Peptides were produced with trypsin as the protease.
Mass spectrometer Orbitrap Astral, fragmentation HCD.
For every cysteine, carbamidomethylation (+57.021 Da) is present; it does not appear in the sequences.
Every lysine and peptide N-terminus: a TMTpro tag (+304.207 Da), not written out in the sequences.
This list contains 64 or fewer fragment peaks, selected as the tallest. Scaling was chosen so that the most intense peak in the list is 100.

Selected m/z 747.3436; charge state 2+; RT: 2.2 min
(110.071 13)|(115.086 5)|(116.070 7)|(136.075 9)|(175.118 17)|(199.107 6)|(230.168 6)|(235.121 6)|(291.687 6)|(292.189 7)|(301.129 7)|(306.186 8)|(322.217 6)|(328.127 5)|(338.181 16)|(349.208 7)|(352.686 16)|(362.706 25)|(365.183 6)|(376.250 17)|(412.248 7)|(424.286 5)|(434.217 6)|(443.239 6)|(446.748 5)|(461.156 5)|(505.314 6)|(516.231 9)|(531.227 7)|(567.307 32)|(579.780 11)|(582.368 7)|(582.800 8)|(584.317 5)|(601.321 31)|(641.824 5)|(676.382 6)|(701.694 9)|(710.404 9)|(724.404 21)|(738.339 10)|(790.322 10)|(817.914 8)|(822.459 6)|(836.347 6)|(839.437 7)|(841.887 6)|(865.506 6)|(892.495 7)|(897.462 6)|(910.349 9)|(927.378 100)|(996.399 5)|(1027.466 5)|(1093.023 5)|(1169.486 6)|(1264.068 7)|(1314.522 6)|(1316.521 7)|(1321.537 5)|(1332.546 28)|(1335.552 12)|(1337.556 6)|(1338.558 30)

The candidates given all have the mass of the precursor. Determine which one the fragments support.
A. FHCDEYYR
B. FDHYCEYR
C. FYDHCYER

Answer B: FDHYCEYR. b and y ions matched in the spectrum: 2 for A, 7 for B and 3 for C.

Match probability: 99%
Explained peaks: 175.118 = y1 | 338.181 = y2 | 790.322 = y5 | 927.378 = y6 | 567.307 = b2 | 434.217 = b4^2 | 1027.466 = b5 | 910.349 = y6-17 | 424.286 = a1 | 738.339 = prec-18^2 | 461.156 = internal-HYC | 110.071 = imm(H) | 136.075 = imm(Y)